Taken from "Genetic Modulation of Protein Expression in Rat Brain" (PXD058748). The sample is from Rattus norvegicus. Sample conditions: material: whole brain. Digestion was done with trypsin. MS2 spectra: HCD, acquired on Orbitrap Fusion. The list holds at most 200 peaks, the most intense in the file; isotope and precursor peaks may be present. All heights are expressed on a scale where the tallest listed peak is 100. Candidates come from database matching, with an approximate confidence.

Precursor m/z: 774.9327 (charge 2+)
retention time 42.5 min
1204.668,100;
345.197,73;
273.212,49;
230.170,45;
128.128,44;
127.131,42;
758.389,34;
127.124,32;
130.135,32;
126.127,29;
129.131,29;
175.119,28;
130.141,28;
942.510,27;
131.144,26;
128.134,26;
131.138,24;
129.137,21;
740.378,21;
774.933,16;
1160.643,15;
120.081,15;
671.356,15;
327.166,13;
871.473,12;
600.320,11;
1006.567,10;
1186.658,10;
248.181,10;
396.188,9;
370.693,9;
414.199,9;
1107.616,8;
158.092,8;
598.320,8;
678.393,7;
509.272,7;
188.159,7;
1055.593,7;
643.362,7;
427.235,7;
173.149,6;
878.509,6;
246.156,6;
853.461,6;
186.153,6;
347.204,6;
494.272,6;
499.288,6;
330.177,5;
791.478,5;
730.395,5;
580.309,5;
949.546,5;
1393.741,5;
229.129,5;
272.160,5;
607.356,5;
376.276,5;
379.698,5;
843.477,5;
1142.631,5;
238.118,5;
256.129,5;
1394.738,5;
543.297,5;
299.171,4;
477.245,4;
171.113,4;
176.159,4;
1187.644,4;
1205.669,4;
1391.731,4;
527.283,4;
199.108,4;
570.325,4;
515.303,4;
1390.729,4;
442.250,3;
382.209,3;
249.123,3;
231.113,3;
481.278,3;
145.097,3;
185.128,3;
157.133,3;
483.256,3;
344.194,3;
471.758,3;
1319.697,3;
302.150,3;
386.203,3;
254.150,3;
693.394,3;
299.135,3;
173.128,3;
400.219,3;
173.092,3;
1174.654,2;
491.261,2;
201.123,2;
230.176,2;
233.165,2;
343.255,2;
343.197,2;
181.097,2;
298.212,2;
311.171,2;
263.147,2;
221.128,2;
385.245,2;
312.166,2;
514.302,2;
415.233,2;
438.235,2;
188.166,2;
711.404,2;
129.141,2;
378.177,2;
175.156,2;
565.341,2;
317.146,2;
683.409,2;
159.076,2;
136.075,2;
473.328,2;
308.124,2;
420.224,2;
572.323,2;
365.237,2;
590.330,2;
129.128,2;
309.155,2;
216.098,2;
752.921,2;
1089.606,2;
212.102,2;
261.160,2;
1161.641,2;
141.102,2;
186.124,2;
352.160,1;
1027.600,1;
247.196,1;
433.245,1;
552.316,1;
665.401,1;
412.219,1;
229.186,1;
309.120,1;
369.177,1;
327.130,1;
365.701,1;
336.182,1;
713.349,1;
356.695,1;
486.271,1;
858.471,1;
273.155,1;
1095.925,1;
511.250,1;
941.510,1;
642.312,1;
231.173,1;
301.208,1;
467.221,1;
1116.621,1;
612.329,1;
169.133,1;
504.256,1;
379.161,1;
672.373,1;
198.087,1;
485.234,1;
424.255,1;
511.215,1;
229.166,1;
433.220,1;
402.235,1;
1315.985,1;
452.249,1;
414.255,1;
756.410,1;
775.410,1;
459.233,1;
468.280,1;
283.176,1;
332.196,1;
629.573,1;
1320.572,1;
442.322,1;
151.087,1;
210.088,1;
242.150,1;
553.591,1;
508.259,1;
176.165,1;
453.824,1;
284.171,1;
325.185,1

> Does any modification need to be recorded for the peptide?
Yes, it has a TMT 6/10/11-plex tag on the N-terminus.

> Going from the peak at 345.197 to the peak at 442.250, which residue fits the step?
Observed 97.053, residue mass 97.053, matched to proline (P).

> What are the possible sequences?
(+229.16)-DPTGASIALFTAR, confident

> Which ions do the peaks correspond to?
* 120.081 = imm. F
* 126.127 = reporter ion
* 127.124 = reporter ion
* 127.131 = reporter ion
* 128.128 = reporter ion
* 128.134 = reporter ion
* 129.128 = reporter ion
* 129.131 = reporter ion
* 129.137 = reporter ion
* 129.141 = reporter ion
* 130.135 = reporter ion
* 130.141 = reporter ion
* 131.138 = reporter ion
* 131.144 = reporter ion
* 145.097 = int. TA-CO
* 157.133 = int. IA-CO
* 158.092 = y1-NH3
* 159.076 = int. TG
* 171.113 = int. PT-CO
* 173.092 = int. TA
* 173.128 = int. SI-CO
* 175.119 = y1
* 181.097 = int. PT-H2O
* 185.128 = int. IA
* 198.087 = int. GAS-H2O
* 199.108 = int. PT
* 201.123 = int. SI
* 216.098 = int. GAS
* 221.128 = int. FT-CO
* 229.129 = y2-NH3
* 230.170 = intact tag
* 231.113 = int. FT-H2O
* 231.173 = intact tag M+1
* 233.165 = int. LF-CO
* 238.118 = int. PTG-H2O
* 246.156 = y2
* 249.123 = int. FT
* 254.150 = int. ASI-H2O
* 256.129 = int. PTG
* 261.160 = int. LF
* 272.160 = int. ASI
* 298.212 = int. IAL
* 317.146 = int. TGAS
* 327.166 = int. PTGA
* 330.177 = y3-NH3
* 332.196 = int. ALF
* 343.197 = int. ASIA
* 345.197 = b1
* 347.204 = y3
* 385.245 = int. SIAL
* 414.199 = int. PTGAS
* 414.255 = a2
* 433.245 = int. ALFT
* 442.250 = b2
* 477.245 = y4-NH3
* 494.272 = y4
* 515.303 = a3
* 527.283 = int. PTGASI
* 543.297 = b3
* 572.323 = a4
* 590.330 = y5-NH3
* 600.320 = b4
* 607.356 = y5
* 643.362 = a5
* 671.356 = b5
* 678.393 = y6
* 730.395 = a6
* 740.378 = b6-H2O
* 758.389 = b6
* 774.933 = precursor++
* 791.478 = y7
* 843.477 = a7
* 853.461 = b7-H2O
* 871.473 = b7
* 878.509 = y8
* 942.510 = b8
* 949.546 = y9
* 1006.567 = y10
* 1027.600 = a9
* 1055.593 = b9
* 1089.606 = y11-H2O
* 1107.616 = y11
* 1186.658 = y12-H2O
* 1187.644 = y12-NH3
* 1204.668 = y12
* 1205.669 = y12 M+1

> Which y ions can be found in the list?
y1, y2, y3, y4, y5, y6, y7, y8, y9, y10, y11 and y12.

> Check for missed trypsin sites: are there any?
There are none.